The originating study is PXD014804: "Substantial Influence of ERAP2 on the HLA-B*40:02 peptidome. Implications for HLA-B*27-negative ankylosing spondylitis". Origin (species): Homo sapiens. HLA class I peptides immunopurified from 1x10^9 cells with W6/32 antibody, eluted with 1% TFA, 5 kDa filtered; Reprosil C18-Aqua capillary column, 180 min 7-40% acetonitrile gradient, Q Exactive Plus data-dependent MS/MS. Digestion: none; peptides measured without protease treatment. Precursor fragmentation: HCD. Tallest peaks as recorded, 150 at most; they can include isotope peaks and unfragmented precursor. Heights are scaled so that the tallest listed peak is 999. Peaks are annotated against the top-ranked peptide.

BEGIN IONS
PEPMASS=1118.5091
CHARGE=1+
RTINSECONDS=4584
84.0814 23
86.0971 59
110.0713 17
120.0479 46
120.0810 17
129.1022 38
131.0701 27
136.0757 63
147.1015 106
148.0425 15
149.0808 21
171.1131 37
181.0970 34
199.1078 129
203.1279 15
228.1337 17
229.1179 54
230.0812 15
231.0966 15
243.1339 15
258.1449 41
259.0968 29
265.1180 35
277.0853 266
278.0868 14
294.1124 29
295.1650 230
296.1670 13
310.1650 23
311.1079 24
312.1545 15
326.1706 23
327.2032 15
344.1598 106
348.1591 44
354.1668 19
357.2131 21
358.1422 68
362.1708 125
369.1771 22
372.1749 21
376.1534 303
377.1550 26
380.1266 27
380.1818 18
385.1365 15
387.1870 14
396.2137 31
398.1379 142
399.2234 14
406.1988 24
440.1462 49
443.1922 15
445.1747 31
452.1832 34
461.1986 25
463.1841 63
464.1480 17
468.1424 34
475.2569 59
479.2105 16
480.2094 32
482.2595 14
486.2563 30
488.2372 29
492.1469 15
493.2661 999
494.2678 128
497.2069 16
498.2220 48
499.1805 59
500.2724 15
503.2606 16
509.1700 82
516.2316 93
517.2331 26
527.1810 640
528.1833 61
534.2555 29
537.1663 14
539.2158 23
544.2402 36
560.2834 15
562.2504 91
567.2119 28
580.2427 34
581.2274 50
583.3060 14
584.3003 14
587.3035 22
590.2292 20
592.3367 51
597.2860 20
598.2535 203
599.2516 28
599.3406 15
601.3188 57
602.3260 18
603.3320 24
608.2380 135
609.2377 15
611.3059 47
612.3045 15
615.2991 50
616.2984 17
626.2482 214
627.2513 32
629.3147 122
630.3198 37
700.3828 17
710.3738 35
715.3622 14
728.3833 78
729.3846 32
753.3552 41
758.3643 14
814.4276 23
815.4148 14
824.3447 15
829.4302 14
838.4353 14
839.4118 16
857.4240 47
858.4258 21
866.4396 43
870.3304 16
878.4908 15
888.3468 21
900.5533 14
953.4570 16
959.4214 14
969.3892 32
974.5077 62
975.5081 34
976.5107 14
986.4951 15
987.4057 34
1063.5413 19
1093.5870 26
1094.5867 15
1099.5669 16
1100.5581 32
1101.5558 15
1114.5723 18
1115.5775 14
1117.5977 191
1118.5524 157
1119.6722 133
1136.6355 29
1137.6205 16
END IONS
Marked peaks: [(295.1650, "y2 +YL"), (396.2137, "y3 +T"), (493.2661, "y4 +P"), (592.3367, "y5 +V"), (398.1379, "b3 +SYM[Oxidation]"), (527.1810, "b4 +E"), (626.2482, "b5 +V"), (824.3447, "b7 +PT"), (987.4057, "b8 +Y"), (475.2569, "y4-H2O"), (463.1841, "b4-CH4SO"), (509.1700, "b4-H2O"), (562.2504, "b5-CH4SO"), (608.2380, "b5-H2O"), (598.2535, "a5"), (959.4214, "a8"), (171.1131, "internal PT-CO"), (181.0970, "internal PT-H2O"), (199.1078, "internal PT"), (229.1179, "internal EV"), (265.1180, "internal TY"), (277.0853, "internal M[Oxidation]E"), (311.1079, "internal YM[Oxidation]"), (326.1706, "internal EVP"), (344.1598, "internal PTY-H2O"), (358.1422, "internal M[Oxidation]EV-H2O"), (362.1708, "internal PTY"), (376.1534, "internal M[Oxidation]EV"), (440.1462, "internal YM[Oxidation]E"), (539.2158, "internal YM[Oxidation]EV"), (86.0971, "imm L/I"), (136.0757, "imm Y"), (278.0868, "internal M[Oxidation]E isotope"), (296.1670, "y2 isotope"), (377.1550, "internal M[Oxidation]EV isotope"), (494.2678, "y4 isotope"), (528.1833, "b4 isotope"), (599.2516, "a5 isotope"), (609.2377, "b5-H2O isotope"), (627.2513, "b5 isotope")]
Sequences that fit:
- SYM[Oxidation]EVPTYL [0.99]
Mods: oxidation on M3; Formula: C51H75N9O17S; Precursor mass error: +1.5 ppm; Protein: Lysosomal-associated transmembrane protein 5 (LAPTM5, Q13571); Location: 154-162; Organism: Homo sapiens